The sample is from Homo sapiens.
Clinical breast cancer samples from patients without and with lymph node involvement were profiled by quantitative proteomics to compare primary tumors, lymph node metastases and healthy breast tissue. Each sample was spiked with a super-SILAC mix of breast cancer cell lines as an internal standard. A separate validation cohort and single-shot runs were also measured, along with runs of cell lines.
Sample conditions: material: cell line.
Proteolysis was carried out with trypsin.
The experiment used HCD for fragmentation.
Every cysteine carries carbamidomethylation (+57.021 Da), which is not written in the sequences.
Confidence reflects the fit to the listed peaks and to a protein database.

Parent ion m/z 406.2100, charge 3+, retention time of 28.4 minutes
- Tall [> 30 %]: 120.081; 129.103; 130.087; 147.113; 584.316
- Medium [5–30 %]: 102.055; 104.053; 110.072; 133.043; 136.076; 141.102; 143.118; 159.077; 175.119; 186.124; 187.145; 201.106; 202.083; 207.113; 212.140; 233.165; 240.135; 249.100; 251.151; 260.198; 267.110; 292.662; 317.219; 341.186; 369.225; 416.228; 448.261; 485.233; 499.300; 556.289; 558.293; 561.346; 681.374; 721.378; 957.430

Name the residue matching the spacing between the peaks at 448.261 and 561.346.
For a gap of 113.085, the match is leucine or isoleucine (L/I), with residue mass 113.084.

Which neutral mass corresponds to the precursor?
1215.608 Da, obtained as 3 × (m/z − 1.00728).

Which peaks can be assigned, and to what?
147.113 = y1, 260.198 = y2, 317.219 = y3, 448.261 = y4, 561.346 = y5, 721.378 = y6, 558.293 = y9²⁺, 957.430 = b8, 129.103 = y1-H2O, 130.087 = y1-NH3, 485.233 = y8-H2O²⁺, 212.140 = b2-H2O, 341.186 = b3-H2O, 102.055 = imm. E, 104.053 = imm. M, 110.072 = imm. H, 133.043 = imm. C(cam)

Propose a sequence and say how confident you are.
#1 TKEHCLMGIK: firm